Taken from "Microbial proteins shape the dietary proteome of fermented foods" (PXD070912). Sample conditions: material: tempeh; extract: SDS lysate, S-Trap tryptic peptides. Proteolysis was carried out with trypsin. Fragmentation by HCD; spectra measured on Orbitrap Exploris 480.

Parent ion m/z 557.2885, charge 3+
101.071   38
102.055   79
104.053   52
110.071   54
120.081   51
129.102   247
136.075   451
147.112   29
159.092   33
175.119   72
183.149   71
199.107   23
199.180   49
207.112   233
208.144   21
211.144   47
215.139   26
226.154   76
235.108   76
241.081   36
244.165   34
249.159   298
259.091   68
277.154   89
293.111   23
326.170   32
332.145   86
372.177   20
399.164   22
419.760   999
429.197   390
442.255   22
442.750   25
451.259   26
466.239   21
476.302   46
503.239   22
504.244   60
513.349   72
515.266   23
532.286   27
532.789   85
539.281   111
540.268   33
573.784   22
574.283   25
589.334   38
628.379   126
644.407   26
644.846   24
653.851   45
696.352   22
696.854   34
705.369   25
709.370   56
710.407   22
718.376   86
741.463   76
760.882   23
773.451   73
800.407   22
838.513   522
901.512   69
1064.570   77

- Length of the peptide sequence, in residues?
  A total of 13 residues.

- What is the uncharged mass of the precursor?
  With 1.00728 as the proton mass, (m/z − 1.00728) × 3 = 1668.844 Da.

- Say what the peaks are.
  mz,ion
175.12,y1+
644.41,y5+
773.45,y6+
901.51,y7+
451.26,y7++
1064.57,y8+
532.79,y8++
589.33,y9++
653.85,y10++
718.38,y11++
235.11,b2+
442.26,y7-H2O++
442.75,y7-NH3++
644.85,y10-H2O++
709.37,y11-H2O++
207.11,a2+
372.18,int(EEI)
101.07,imm Q
102.06,imm E
136.08,imm Y

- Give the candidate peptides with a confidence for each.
  AYEEIYQEDLIKR (90%)
Probable co-eluting peptide: YLPLDLRPK (2+, m/z 557.83): y1+ 147.11, y2+ 244.17, b2+ 277.15, y4+ 513.35, y5+ 628.38, y6+ 741.46, y7+ 838.51